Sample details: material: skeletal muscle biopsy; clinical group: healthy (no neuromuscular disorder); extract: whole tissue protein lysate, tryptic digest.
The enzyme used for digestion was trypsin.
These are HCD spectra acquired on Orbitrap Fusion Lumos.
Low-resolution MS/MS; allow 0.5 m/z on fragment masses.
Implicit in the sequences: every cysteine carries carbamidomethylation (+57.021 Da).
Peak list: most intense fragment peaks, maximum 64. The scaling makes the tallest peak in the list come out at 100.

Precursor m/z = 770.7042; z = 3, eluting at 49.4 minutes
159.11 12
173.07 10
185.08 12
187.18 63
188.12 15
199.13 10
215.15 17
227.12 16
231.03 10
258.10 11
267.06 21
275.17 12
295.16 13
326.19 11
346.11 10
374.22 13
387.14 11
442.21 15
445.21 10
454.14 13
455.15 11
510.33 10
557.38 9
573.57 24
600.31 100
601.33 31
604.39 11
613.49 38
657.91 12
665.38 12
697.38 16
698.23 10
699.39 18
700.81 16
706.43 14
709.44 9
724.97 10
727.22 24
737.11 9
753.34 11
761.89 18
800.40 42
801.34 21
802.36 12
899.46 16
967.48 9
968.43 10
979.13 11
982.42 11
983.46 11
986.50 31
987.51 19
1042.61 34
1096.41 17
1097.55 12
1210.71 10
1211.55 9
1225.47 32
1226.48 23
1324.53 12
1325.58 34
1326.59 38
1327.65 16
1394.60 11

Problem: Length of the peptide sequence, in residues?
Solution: It contains 20 residues.

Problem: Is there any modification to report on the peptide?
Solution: Yes, it carries oxidation on M1.

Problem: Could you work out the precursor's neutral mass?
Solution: With 1.00728 as the proton mass, (m/z − 1.00728) × 3 = 2309.091 Da.

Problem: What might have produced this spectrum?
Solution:
1. M[+15.9949]FFASHTEEEVSVTVPEVQK: confident

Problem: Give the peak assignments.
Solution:
* 600.31 = y5
* 800.40 = y7
* 613.49 = b10^2
* 1225.47 = b10
* 601.33 = y5 iso1
* 986.50 = y9
* 1226.48 = b10 iso1
* 801.34 = y7 iso1
* 267.06 = a2
* 987.51 = y9 iso1
* 699.39 = y6
* 1096.41 = b9
* 899.46 = y8
* 697.38 = b12-18^2
* 442.21 = b3
* 706.43 = b12^2
* 295.16 = b2
* 374.22 = y3
* 1097.55 = b9 iso1
* 275.17 = y2
* 1324.53 = b11
* 604.39 = b10-18^2
* 258.10 = y2-17
* 737.11 = y13^2
* 967.48 = b8

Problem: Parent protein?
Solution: Titin (TTN, Q8WZ42), residues 10174 to 10193.

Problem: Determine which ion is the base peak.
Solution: What appears at m/z 600.31 is y5, namely the last 5 residues (PEVQK), charge 1+.